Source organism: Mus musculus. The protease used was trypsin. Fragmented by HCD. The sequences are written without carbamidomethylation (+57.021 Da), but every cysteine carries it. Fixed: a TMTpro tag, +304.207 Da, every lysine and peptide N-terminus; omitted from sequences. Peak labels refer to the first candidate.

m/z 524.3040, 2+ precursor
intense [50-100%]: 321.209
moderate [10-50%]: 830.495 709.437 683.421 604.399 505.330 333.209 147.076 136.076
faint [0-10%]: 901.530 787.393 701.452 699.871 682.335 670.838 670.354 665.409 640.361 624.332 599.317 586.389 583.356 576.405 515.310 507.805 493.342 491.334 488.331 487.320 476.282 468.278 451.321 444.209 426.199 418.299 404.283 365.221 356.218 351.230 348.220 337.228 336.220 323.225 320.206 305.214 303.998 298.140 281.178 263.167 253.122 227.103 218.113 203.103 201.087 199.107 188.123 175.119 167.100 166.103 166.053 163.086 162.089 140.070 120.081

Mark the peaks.
y(1) 147.076, y(2)-NH3 201.087, y(2) 218.113, internal-PEA 298.140, tag ion 305.214, b(1) 404.283, y(4)-H2O 426.199, y(4) 444.209, b(2)-H2O 487.320, b(2) 505.330, a(3) 576.405, b(3)-H2O 586.389, b(3) 604.399, b(4) 701.452, b(5) 830.495, b(6) 901.530

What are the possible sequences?
VTVPEAQ
ID confidence: secure, 99%

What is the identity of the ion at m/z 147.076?
What appears at m/z 147.076 is y(1), namely the last residue (Q), charge 1+.

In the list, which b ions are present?
b1, b2, b3, b4, b5 and b6.